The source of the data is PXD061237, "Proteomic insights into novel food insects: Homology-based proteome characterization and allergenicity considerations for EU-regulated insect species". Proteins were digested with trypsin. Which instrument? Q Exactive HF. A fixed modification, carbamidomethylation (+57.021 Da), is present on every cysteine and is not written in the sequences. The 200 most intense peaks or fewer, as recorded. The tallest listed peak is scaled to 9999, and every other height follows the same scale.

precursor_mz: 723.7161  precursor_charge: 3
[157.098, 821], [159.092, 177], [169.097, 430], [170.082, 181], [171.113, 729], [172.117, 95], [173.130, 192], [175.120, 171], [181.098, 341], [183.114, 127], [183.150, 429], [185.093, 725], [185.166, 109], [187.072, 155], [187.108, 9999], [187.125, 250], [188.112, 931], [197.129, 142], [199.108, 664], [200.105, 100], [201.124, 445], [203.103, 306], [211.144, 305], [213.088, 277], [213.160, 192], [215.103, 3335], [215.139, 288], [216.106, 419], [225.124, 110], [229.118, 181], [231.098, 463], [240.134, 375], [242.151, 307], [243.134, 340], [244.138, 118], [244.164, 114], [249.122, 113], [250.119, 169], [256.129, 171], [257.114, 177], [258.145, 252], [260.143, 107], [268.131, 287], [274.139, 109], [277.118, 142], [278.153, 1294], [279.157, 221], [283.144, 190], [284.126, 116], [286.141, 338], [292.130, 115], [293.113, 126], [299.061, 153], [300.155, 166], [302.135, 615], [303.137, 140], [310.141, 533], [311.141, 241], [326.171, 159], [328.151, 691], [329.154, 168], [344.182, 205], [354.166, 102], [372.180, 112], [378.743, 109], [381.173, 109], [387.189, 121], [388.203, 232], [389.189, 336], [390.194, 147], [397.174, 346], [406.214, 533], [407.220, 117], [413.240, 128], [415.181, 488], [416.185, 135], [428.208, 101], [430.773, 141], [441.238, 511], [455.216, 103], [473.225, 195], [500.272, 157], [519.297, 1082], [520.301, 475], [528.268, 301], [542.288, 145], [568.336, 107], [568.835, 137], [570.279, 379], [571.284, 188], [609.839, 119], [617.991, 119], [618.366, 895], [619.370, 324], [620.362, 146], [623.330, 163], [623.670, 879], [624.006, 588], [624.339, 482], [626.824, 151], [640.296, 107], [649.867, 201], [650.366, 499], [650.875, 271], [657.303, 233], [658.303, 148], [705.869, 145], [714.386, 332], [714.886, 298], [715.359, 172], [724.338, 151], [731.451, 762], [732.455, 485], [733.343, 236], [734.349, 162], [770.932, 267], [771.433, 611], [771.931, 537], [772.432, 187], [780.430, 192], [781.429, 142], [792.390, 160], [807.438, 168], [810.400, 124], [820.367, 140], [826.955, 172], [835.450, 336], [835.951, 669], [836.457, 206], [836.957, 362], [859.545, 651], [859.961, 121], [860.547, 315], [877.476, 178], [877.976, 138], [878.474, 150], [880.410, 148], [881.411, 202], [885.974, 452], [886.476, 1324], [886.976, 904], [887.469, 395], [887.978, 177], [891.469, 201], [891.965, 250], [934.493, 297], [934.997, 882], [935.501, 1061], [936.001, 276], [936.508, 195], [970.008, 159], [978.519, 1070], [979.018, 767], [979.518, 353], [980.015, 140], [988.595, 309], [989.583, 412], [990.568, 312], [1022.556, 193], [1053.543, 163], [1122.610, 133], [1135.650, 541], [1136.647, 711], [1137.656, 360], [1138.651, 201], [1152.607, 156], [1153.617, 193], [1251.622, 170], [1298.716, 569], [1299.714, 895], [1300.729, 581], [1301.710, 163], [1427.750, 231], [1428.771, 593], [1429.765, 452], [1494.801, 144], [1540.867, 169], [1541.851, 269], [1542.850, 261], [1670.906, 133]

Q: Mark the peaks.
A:
278.15  y2 +MK
406.21  y3 +Q
519.30  y4 +L
618.37  y5 +V
731.45  y6 +L
859.55  y7 +K
988.60  y8 +E
1135.65  y9 +F
568.34  y9++
1298.72  y10 +Y
649.87  y10++
1427.75  y11 +E
714.39  y11++
1540.87  y12 +L
770.93  y12++
835.45  y13++ +E
885.97  y14++ +T
934.49  y15++ +P
215.10  b2 +DV
302.14  b3 +S
260.14  y2-H2O
388.20  y3-H2O
389.19  y3-NH3
705.87  y11-NH3++
877.48  y14-NH3++
284.13  b3-H2O
381.17  b4-H2O
187.11  a2
274.14  a3
157.10  SP-CO internal
171.11  PT-CO internal
181.10  PT-H2O internal
185.09  SP internal
185.17  LV-CO internal
199.11  PT internal
203.10  TE-CO internal
213.09  TE-H2O internal
213.16  LV internal
215.14  EL-CO internal
225.12  EL-H2O internal
231.10  TE internal
240.13  EK-H2O internal
242.15  LQ internal
243.13  EL internal
249.12  FE-CO internal
258.15  EK internal
268.13  SPT-H2O internal
277.12  FE internal
283.14  YF-CO internal
286.14  SPT internal
293.11  EY internal
310.14  PTE-H2O internal
311.14  YF internal
326.17  TEL-H2O internal
328.15  PTE internal
344.18  TEL internal
354.17  ELE-H2O internal
372.18  ELE internal
415.18  SPTE internal
441.24  PTEL internal
473.23  TELE internal
570.28  PTELE internal
733.34  PTELEY internal
172.12  PT-CO internal 13C
188.11  a2 13C
216.11  b2 13C
244.14  EL internal 13C
279.16  y2 13C
303.14  b3 13C
329.15  PTE internal 13C
390.19  y3-NH3 13C
407.22  y3 13C
416.19  SPTE internal 13C
520.30  y4 13C
568.84  y9++ 13C
571.28  PTELE internal 13C
619.37  y5 13C
714.89  y11++ 13C
732.46  y6 13C
734.35  PTELEY internal 13C
835.95  y13++ 13C
836.46  y13++ 13C2
836.96  y13++ 13C3
860.55  y7 13C
877.98  y14-NH3++ 13C
878.47  y14-NH3++ 13C2
1136.65  y9 13C
1137.66  y9 13C2
1138.65  y9 13C3
1299.71  y10 13C

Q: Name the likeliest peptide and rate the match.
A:
1. DVSPTELEYFEKLVLQMK - confident, 99%